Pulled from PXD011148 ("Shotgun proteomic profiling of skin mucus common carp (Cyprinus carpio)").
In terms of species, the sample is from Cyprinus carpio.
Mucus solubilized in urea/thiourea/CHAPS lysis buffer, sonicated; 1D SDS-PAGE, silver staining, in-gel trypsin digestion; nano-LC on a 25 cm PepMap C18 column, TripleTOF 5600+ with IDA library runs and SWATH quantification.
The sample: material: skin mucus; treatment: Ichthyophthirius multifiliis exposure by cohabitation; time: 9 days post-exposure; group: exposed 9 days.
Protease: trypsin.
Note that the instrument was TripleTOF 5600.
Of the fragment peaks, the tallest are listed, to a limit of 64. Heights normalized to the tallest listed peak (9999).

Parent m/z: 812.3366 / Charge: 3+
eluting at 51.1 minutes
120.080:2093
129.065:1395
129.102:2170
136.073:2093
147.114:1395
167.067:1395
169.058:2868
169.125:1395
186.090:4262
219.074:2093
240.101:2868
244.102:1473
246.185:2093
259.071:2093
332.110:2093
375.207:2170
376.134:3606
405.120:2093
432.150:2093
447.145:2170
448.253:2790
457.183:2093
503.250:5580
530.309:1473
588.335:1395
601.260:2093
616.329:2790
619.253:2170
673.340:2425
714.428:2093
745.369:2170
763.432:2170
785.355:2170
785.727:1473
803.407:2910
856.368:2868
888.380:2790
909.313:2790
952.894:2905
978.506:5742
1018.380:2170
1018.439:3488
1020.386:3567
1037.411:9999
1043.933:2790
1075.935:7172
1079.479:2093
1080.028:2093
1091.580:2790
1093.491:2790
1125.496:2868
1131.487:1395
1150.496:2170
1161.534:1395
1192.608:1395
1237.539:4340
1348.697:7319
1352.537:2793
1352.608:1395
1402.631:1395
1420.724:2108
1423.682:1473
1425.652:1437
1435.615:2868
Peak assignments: 147.114 [y1+], 1037.411 [y8+], 1150.496 [y9+], 1237.539 [y10+], 1352.537 [y11+], 888.380 [y14++], 952.894 [y15++], 1018.439 [y16++], 1075.935 [y17++], 186.090 [b2+], 129.102 [y1-H2O+], 1020.386 [y8-NH3+], 1043.933 [y17-CH4SO++], 169.058 [b2-NH3+]
Hits: {"GQVDMEYIM(ox)DSLPDRDC(cam)SC(cam)K": "good, 90%"}
Modified residues: oxidation on M9, carbamidomethylation on C17 and carbamidomethylation on C19; Formula: C97H155N27O38S4; Precursor mass error: -1.2 ppm; Backbone bonds with an ion: 10 of 19; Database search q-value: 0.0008; Neutral mass: 2433.988 Da